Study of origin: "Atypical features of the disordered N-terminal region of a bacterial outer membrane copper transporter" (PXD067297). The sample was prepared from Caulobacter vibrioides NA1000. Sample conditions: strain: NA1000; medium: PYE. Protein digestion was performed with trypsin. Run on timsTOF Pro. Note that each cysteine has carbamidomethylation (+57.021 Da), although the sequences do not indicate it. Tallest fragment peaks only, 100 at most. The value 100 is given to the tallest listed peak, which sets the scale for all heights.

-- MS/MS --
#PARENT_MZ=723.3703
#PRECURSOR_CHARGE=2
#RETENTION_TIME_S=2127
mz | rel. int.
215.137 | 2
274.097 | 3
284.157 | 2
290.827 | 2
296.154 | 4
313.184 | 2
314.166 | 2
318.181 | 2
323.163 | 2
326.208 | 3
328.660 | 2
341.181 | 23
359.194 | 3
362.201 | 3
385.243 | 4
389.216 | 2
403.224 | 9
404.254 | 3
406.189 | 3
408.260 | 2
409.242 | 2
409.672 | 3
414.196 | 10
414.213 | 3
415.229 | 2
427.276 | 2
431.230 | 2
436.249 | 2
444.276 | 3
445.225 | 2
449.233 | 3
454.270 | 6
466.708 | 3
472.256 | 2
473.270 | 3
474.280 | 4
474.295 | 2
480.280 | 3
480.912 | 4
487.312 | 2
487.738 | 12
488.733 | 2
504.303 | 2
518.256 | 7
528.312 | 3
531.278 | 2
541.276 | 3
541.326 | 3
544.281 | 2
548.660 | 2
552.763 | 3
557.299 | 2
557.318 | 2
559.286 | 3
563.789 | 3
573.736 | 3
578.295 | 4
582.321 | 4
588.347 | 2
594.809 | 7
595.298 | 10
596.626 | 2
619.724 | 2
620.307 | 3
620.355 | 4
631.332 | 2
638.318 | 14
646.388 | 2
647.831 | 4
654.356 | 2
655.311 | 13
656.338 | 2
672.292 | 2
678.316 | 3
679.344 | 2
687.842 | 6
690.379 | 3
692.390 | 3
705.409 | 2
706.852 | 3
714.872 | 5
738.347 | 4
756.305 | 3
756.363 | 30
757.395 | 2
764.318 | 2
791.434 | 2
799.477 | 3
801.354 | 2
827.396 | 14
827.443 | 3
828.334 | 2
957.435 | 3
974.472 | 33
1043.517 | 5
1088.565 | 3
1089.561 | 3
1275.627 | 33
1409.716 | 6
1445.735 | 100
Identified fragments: parent 1445.735 | y11 1275.627 | y8 974.472 | y6 756.363 | b4-H2O 341.181 | y7 827.396 | y11++ 638.318 | y5 655.311 | y8++ 487.738 | y7++ 414.196 | y3 403.224 | y10++ 594.809 | y4 518.256 | b5-H2O 454.270 | parent-NH3++ 714.872 | b10 1043.517 | y6-H2O 738.347 | y8-NH3 957.435 | b4 359.194 | b7 690.379 | int. TL 215.137 | y9++ 544.281 | b8 791.434
Sequence: GLSTLFATHDIDR
Certainty: secure, 99%
Mods: none
Chemical formula: C63H100N18O21
Calculated mass: 1444.7310 Da
Cleavages seen: 9 of 12
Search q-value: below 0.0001
Source protein: Pseudouridine synthase (CCNA_00485, A0A0H3C4T0)
Residues: 180-192
Protein's organism: Caulobacter vibrioides
Order not shown by the fragments: G1-L2, I11-R13